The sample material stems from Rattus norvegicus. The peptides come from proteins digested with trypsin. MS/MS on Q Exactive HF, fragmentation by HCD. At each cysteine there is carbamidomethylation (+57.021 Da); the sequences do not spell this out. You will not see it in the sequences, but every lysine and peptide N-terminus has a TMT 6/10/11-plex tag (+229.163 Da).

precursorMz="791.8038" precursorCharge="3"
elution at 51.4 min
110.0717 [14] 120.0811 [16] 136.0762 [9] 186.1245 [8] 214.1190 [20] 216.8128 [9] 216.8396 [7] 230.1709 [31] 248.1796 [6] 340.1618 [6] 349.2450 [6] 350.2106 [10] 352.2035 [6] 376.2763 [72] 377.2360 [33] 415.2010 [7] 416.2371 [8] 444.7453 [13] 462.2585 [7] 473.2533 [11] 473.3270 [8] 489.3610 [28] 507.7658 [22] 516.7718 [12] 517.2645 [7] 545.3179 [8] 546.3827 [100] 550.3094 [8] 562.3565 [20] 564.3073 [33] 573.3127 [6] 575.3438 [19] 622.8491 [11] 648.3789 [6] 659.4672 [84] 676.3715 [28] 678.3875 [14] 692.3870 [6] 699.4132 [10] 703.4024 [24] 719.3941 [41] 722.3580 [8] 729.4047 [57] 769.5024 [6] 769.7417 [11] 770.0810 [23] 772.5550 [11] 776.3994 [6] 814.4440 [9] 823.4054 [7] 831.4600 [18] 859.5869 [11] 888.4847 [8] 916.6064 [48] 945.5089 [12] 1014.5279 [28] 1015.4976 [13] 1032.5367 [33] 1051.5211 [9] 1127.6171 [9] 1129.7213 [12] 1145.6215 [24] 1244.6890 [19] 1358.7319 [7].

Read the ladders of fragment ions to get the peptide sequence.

The neutral mass calculated from the precursor m/z 791.8038 and charge 3+ is 2372.390 Da.

y series from the C-terminal end, starting value H2O + H+ (19.018):
y1 376.2763: +357.2585 = K(+229.16)
y2 489.3610: +113.0847 = L/I
y3 546.3827: +57.0217 = G
y4 659.4672: +113.0845 = L/I
y5 772.5550: +113.0878 = L/I
y6 859.5869: +87.0319 = S
y7 916.6064: +57.0195 = G
y9 1129.7213: +213.1149 = possibly G + R, or N + V (order not shown)
From the last y ion to the intact peptide (MH+): 1243.68 = an open gap

Take a proton (1.007) as the start and read the b series from the N-terminus:
b2 462.2585: +461.2512 = possibly M + T, after taking off the terminal +229.16 (order not shown)
b3 575.3438: +113.0853 = L/I
b4 703.4024: +128.0586 = Q
b5 831.4600: +128.0576 = Q
b6 888.4847: +57.0247 = G
b7 945.5089: +57.0242 = G
b8 1032.5367: +87.0278 = S
b9 1145.6215: +113.0848 = L/I
b10 1244.6890: +99.0675 = V
b11 1358.7319: +114.0429 = N

From b 1358.7319, y 916.6064 and the neutral mass: 99.07 = V

Sequence with mass gaps: {461.2512}LQQGGSLVNVGSLLGLK. Read L as L or I.

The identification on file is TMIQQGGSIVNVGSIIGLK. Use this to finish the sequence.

461.2512 Da is [TMT6plex]-TM, whose residues add up to 461.251.
The peptide's calculated mass is 2372.387 Da.

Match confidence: very strong
Ion assignments: 186.1245 internal VN-CO, 214.1190 internal VN, 230.1709 tag ion, 376.2763 y1, 462.2585 b2, 489.3610 y2, 546.3827 y3, 575.3438 b3, 659.4672 y4, 703.4024 b4, 772.5550 y5, 831.4600 b5, 859.5869 y6, 888.4847 b6, 916.6064 y7, 945.5089 b7, 1014.5279 b8-H2O, 1032.5367 b8, 1127.6171 b9-H2O, 1129.7213 y9, 1145.6215 b9, 1244.6890 b10, 1358.7319 b11
Probably mixed in: YDVDTLDM[Oxidation]VFLDHWK/3 at m/z 791.07, with 562.3565 y2, 699.4132 y3, 722.3580 b4, 814.4440 y4, 823.4054 b5, 1051.5211 b7